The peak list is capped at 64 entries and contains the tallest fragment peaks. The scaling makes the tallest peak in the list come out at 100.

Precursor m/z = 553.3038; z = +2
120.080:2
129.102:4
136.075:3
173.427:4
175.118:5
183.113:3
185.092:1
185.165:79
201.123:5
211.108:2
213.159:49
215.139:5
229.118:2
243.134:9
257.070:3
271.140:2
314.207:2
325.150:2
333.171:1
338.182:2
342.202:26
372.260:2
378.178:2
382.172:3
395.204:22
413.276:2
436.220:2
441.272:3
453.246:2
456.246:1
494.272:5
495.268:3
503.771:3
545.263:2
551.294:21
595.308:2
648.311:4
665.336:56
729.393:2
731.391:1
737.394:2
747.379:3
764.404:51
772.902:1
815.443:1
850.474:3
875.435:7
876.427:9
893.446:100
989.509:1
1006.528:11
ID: VLEVNGVGYR
Conf.: very strong, 99%
Other possibilities: none in contention
Calculated monoisotopic mass: 1104.5928 Da
Precursor mass error: +0.3 ppm
Share of listed intensity explained: 92%
Bond coverage: 9 of 9
Observed mass: 1104.593 Da
Order not shown by the fragments: none
Assigned peaks: 136.075 = Imm-Y, 175.118 = y1, 185.165 = a2, 201.123 = int. EV-CO, 211.108 = int. EV-H2O, 213.159 = b2, 215.139 = int. LE-CO, 229.118 = int. EV, 243.134 = int. LE, 271.140 = int. VNG, 314.207 = a3, 333.171 = y6++, 338.182 = y2, 342.202 = b3, 378.178 = y3-NH3, 395.204 = y3, 413.276 = a4, 441.272 = b4, 456.246 = int. LEVN, 494.272 = y4, 503.771 = y9++, 551.294 = y5, 595.308 = b6-NH3, 648.311 = y6-NH3, 665.336 = y6, 747.379 = y7-NH3, 764.404 = y7, 875.435 = y8-H2O, 876.427 = y8-NH3, 893.446 = y8, 989.509 = y9-NH3, 1006.528 = y9

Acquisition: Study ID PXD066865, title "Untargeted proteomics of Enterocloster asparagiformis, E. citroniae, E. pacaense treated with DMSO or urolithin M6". Sample conditions: material: cell lysate; treatment: vehicle (DMSO); time: 4 h. Proteins were proteolysed with trypsin. Mass spectrometer used: Orbitrap Fusion.